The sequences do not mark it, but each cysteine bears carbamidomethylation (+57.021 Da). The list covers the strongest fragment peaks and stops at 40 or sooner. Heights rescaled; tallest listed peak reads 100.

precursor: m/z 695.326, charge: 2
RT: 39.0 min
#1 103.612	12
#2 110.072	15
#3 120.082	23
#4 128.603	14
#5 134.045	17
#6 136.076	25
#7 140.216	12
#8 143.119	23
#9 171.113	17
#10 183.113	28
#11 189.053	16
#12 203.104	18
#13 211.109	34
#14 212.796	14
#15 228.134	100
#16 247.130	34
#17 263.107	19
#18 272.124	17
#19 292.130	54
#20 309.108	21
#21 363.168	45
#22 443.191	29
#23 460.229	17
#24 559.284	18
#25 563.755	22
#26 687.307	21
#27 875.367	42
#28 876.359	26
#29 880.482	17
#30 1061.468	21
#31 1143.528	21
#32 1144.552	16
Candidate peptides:
1. LNTSVSTHSSELD: high, 99%
PTMs: none
Theoretical neutral mass: 1388.6420 Da
Explained intensity: 40%
Cleavages seen: 6 of 12
Protein match: Kinesin motor domain-containing protein (AXG93_4413s1040, A0A176W369)
Position in protein: 622-634
Peptide ends: one end was not made by the enzyme
Labelled peaks: b2+ = 228.134 | y8+ = 875.367 | b2-NH3+ = 211.109 | y2+ = 247.130 | b11-NH3++ = 563.755 | b11+ = 1143.528 | y10+ = 1061.468 | y6+ = 687.307 | y1+ = 134.045 | imm. H = 110.072

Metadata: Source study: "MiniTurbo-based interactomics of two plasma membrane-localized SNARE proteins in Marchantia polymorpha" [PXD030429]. The origin of the sample is Marchantia polymorpha. Protease used: trypsin. Note that the data were acquired on Q Exactive with HCD fragmentation.